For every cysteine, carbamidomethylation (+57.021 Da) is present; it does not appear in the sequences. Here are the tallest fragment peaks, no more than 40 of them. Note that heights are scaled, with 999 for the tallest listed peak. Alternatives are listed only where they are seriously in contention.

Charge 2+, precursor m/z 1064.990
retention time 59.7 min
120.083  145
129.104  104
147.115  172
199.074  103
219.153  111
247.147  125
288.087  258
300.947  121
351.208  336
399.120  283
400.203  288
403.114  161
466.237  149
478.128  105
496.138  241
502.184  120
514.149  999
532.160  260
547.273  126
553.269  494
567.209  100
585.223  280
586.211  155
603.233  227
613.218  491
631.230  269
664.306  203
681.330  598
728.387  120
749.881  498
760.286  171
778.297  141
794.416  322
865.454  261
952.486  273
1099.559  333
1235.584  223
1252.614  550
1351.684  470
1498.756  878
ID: EDGDDVFVH[Oxidation]FSAIQSDGFK
Est. probability: 0.90
Formula: C94H133N23O34; Share of listed intensity explained: 88%; Bonds covered: 13 of 18; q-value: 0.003; Protein: Cold-shock protein (cspC, A0A1D2KNC0); Measured neutral mass: 2127.965 Da; Residues whose order the peaks leave open: E1-D5, G17-F18
Labelled peaks: b(5)-H2O 514.149, y(13) 1498.756, y(6) 681.330, y(11) 1252.614, y(13)²⁺ 749.881, y(5) 553.269, b(6)-H2O 613.218, y(12) 1351.684, y(3) 351.208, y(10) 1099.559, y(7) 794.416, int. FVH[Oxidation] 400.203, b(4)-H2O 399.120, y(9) 952.486, b(6) 631.230, y(8) 865.454, b(5) 532.160, int. DGD 288.087, a(6) 603.233, y(11)-NH3 1235.584, y(6)-NH3 664.306, y(1) 147.115, b(7)-H2O 760.286, int. DGDD 403.114, y(4) 466.237, F immonium 120.083, b(7) 778.297, int. FVH[Oxidation]F 547.273, int. VF 247.147, int. VF-CO 219.153, y(1)-H2O 129.104

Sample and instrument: Sample details: material: bacterial cells; medium: meat simulation medium; time: exponential growth phase. The enzyme used for digestion was trypsin. The instrument was Q Exactive HF-X, and the fragmentation method was HCD.